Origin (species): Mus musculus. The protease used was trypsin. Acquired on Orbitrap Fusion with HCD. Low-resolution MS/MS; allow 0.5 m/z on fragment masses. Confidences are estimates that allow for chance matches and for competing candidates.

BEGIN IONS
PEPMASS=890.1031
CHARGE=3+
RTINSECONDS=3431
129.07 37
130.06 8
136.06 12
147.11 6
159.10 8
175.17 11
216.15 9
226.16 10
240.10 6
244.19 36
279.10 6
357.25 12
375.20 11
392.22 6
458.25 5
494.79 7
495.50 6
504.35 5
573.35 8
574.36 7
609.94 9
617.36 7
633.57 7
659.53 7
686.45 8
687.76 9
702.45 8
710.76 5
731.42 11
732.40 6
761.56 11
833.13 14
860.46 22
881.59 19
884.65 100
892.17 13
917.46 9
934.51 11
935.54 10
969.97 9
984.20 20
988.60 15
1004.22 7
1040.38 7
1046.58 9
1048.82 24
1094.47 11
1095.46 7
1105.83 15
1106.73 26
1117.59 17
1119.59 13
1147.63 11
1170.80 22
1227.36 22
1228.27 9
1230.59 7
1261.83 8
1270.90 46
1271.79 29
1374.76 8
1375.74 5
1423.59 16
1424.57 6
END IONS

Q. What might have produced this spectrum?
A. KSLEDESQETFGSLEKENLESLR
Reliability: 99%

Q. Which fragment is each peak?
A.
- y22²⁺, 1270.90
- y18²⁺, 1048.82
- y7, 860.46
- y21²⁺, 1227.36
- y20²⁺, 1170.80
- y17²⁺, 984.20
- y9, 1117.59
- y8, 988.60
- y3-H2O, 357.25
- b20²⁺ or b10, 1147.63
- y3, 375.20
- y6, 731.42
- y1, 175.17
- y13²⁺, 761.56
- b8, 917.46
- b9, 1046.58
- y12²⁺, 687.76
- b2, 216.15
- y22-H2O²⁺, 1261.83
- b5, 573.35
- y12, 1374.76
- b6, 702.45
- y10, 1230.59
- y8²⁺, 494.79
- y11²⁺, 659.53
- y5, 617.36
- y6 13C, 732.40
- y12 13C, 1375.74
- b4, 458.25
- b13-H2O²⁺, 710.76
- y4, 504.35